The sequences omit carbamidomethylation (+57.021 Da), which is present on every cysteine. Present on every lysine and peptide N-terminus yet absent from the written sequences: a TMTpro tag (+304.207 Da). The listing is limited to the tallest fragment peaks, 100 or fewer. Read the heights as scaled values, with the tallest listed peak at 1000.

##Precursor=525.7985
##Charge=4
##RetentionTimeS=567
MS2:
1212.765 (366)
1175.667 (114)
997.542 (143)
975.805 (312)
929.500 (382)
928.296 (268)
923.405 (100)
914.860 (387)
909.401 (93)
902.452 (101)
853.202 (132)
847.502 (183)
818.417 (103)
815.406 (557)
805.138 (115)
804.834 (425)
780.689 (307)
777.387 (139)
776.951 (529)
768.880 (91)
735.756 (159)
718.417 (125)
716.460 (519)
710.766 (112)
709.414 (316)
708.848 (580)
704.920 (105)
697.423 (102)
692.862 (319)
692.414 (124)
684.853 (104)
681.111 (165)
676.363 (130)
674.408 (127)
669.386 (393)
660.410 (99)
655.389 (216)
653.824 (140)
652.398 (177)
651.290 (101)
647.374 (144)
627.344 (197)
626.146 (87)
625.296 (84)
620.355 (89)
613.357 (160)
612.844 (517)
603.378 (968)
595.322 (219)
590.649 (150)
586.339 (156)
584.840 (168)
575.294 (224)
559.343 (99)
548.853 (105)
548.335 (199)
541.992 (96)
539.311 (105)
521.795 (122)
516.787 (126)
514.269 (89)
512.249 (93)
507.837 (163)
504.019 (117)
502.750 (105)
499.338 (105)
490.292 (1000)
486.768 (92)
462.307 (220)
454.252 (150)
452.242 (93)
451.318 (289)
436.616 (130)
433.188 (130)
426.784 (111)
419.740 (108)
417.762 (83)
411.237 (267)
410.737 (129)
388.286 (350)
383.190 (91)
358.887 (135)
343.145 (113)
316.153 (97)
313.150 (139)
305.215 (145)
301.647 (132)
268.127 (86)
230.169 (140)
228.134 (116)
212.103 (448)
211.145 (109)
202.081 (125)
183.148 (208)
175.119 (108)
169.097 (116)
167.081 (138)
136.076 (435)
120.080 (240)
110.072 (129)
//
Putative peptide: GQILMPNIGYGSNK (prob. 99%)
Precursor mass error: -2.2 ppm
Matched intensity: 27%
Taxon: Homo sapiens
Order taken from the database: G1-Q2, P6-N7, G9-Y10, S12-N13
Explained peaks: 136.076 (imm. Y), 305.215 (intact tag), 343.145 (int MPN), 451.318 (y1), 490.292 (b2), 521.795 (y7 2+), 548.335 (y2-NH3), 603.378 (b3), 627.344 (y9 2+), 652.398 (y3), 692.862 (y10 2+), 709.414 (y4), 716.460 (b4), 847.502 (b5), 929.500 (y6)

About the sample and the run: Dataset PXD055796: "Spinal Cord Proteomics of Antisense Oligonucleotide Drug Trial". The biological source of the sample is Homo sapiens. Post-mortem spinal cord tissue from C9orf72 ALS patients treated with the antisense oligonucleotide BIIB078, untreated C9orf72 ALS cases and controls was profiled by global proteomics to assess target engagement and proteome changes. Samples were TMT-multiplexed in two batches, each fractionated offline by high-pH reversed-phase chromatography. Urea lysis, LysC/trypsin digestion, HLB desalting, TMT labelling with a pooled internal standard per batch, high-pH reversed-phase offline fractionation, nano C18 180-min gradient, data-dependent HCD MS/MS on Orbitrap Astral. Sample details: run type: fraction series; material: spinal cord tissue; extract: high-pH reversed-phase peptide fraction; fraction: 28. Proteolytic enzyme: trypsin. Spectra from Orbitrap Astral, fragmentation method HCD.